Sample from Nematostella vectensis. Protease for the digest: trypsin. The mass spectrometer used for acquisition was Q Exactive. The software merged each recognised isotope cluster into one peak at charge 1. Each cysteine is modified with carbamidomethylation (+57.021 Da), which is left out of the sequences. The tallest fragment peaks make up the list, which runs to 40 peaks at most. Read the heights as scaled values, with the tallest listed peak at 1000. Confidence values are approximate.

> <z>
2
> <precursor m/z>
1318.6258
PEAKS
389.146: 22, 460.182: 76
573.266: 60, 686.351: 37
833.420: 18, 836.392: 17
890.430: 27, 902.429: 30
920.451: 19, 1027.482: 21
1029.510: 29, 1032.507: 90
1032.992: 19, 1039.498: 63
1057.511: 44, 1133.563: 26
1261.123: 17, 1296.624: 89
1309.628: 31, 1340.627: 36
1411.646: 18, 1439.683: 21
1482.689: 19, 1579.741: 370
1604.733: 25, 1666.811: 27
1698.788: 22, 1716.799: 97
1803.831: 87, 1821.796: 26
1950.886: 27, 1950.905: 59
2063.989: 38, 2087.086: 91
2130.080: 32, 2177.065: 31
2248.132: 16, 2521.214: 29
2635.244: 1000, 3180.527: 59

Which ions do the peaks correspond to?
836.392 y7
1032.507 y9
1133.563 y10
1296.624 y11
1411.646 y12
1482.689 y13
1579.741 y14
1716.799 y15
1803.831 y16
1950.905 y17
2063.989 y18
2177.065 y19
2521.214 y22
1261.123 y22 2+
389.146 b3
460.182 b4
573.266 b5
686.351 b6
833.420 b7
920.451 b8
1057.511 b9
1340.627 b12
1604.733 b14
1698.788 y15-H2O
1039.498 b9-H2O
1029.510 a9
1309.628 p-H2O 2+

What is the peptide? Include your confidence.
DSWAILFSHPADYTPVCTTELGR (99%)